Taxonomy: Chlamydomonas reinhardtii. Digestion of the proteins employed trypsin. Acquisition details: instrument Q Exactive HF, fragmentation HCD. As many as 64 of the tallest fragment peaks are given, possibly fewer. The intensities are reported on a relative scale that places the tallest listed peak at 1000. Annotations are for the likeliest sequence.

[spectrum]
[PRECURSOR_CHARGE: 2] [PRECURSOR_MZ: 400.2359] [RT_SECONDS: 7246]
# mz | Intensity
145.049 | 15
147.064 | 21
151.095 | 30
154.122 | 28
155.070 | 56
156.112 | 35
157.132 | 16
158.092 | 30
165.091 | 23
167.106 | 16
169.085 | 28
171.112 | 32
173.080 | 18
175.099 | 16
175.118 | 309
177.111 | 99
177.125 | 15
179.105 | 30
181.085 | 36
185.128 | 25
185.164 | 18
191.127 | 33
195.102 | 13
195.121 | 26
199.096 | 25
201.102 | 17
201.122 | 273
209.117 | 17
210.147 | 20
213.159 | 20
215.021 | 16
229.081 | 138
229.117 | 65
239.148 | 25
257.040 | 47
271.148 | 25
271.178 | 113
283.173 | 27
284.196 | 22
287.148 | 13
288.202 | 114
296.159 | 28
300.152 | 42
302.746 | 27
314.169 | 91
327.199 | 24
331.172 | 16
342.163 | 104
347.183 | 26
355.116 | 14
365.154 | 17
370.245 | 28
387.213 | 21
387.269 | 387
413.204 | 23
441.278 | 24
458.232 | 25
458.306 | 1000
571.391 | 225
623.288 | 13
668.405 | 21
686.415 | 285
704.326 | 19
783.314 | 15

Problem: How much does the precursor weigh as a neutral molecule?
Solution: 798.457 Da; that is (m/z − 1.00728) times 2.

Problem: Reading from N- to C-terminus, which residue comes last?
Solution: Arginine, i.e. R.

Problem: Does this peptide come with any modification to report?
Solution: Yes: acetylation on the N-terminus.

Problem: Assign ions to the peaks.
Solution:
- 157.132: LA-CO internal
- 158.092: y1-NH3
- 171.112: AV internal
- 175.118: y1
- 185.128: LA internal
- 185.164: VL-CO internal
- 201.122: DL-CO internal
- 213.159: VL internal
- 229.081: b2
- 229.117: DL internal
- 271.178: y2-NH3
- 284.196: LAV internal
- 288.202: y2
- 300.152: DLA internal
- 314.169: a3
- 342.163: b3
- 370.245: y3-NH3
- 387.269: y3
- 413.204: b4
- 441.278: y4-NH3
- 458.306: y4
- 571.391: y5
- 668.405: y6-H2O
- 686.415: y6

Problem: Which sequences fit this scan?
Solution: (+42.01)-ADLAVLR (firm, 99%)

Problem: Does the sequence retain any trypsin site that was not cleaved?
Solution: Zero missed sites.